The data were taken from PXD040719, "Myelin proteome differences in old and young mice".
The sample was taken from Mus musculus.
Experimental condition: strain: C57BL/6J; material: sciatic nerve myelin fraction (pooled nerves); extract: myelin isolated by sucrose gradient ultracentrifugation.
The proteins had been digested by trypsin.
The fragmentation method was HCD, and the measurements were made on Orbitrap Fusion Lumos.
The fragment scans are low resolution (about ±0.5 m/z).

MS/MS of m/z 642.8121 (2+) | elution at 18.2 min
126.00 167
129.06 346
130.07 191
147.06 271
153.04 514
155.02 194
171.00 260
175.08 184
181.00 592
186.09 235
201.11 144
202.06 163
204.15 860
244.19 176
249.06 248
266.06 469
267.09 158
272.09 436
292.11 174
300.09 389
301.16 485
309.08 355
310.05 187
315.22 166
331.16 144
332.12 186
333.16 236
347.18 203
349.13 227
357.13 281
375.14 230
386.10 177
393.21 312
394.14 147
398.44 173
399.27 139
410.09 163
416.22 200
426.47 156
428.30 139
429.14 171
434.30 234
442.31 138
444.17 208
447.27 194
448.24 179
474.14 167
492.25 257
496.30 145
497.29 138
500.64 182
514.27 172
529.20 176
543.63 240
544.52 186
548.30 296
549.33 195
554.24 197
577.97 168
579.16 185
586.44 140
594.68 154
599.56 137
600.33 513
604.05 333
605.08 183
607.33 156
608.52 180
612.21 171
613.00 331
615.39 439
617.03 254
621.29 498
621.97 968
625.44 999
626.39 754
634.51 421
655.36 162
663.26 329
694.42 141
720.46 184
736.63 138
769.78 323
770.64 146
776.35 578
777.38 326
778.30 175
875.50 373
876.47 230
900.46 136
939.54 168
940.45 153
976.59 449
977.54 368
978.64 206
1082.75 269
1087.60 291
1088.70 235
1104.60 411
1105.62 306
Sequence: [Carbamyl]-HQTVLDNTEGK, probability 90%
Modified residues: carbamylation on the N-terminus
Calculated mass: 1283.6106 Da
Mass error: -0.7 ppm
Matched intensity: 30%
Cleavages seen: 10 of 10
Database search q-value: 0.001
Precursor neutral mass: 1283.610 Da
Order taken from the database: none
Peak labels: 129.06 [y1-H2O+] | 147.06 [y1+] | 153.04 [a1+] | 181.00 [b1+] | 186.09 [y2-H2O+] | 204.15 [y2+] | 292.11 [b2-NH3+] | 309.08 [b2+] | 332.12 [y6++] | 333.16 [y3+] | 393.21 [b3-NH3+] | 410.09 [b3+] | 416.22 [y4-H2O+] | 434.30 [y4+] | 492.25 [b4-NH3+] | 548.30 [y5+] | 663.26 [y6+] | 776.35 [y7+] | 777.38 [y7+ isotope] | 875.50 [y8+] | 876.47 [y8+ isotope] | 976.59 [y9+] | 1104.60 [y10+] | 1105.62 [y10+ isotope]